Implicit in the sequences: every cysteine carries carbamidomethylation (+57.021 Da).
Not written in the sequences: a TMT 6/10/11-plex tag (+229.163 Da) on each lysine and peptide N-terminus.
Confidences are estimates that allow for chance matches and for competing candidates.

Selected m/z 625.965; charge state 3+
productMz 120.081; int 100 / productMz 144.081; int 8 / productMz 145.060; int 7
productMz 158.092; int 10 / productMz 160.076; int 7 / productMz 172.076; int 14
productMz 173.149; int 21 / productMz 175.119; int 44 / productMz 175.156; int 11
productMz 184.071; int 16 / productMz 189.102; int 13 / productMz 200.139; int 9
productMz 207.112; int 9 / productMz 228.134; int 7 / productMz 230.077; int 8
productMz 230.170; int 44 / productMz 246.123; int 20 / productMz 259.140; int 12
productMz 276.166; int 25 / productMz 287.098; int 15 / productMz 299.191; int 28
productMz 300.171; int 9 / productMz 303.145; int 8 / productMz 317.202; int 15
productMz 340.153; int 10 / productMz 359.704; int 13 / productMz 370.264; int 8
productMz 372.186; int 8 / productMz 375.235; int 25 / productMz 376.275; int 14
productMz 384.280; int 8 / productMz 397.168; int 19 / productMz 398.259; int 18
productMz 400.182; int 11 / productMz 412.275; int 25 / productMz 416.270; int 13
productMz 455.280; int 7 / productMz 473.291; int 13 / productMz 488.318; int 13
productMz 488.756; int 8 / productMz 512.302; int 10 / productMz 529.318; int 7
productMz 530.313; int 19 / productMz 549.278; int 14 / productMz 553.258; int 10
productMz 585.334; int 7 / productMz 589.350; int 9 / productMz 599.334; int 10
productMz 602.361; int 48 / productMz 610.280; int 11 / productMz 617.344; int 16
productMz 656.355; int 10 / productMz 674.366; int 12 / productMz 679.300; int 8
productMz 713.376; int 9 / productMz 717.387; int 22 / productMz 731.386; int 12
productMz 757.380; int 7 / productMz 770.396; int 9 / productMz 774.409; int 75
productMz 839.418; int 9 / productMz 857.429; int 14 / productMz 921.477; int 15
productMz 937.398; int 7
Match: SVGGSGGGS[Phospho]FGDNLVTR
Estimated confidence: strong, 90%
Other candidates: S[Phospho]VGGSGGGSFGDNLVTR [very weak, 10%]
The peaks do not settle the modification site.
Theoretical neutral mass: 1874.8727 Da
Cleavages seen: 15 of 16
Protein match: Prelamin-A/C (LMNA, P02545)
Residues: 628-644
Organism: Homo sapiens
Neutral mass: 1874.873 Da
Order taken from the database: G8-S9
Labelled peaks for the leading candidate:
175.119 y1
276.166 y2
375.235 y3
488.318 y4
602.361 y5
717.387 y6
774.409 y7
921.477 y8
317.202 b1
416.270 b2
473.291 b3
530.313 b4
617.344 b5
674.366 b6
731.386 b7
158.092 y1-NH3
259.140 y2-NH3
585.334 y5-NH3
757.380 y7-NH3
398.259 b2-H2O
455.280 b3-H2O
512.302 b4-H2O
599.334 b5-H2O
656.355 b6-H2O
713.376 b7-H2O
770.396 b8-H2O
857.429 b9-H3PO4
937.398 b9-H2O
589.350 a5
145.060 internal GS
200.139 internal NL-CO
228.134 internal NL
230.077 internal DN
287.098 internal GDN
400.182 internal GDNL
120.081 imm F
230.170 whole tag

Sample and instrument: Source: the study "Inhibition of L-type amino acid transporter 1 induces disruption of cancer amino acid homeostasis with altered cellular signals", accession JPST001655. Species sampled: Homo sapiens. Experimental condition: material: biliary tract cancer cells; strain: KKU-100; time: 15 min; extract: Fe(III)-IMAC phosphopeptide enrichment. Proteolytic enzyme: trypsin. Data acquired on Q Exactive.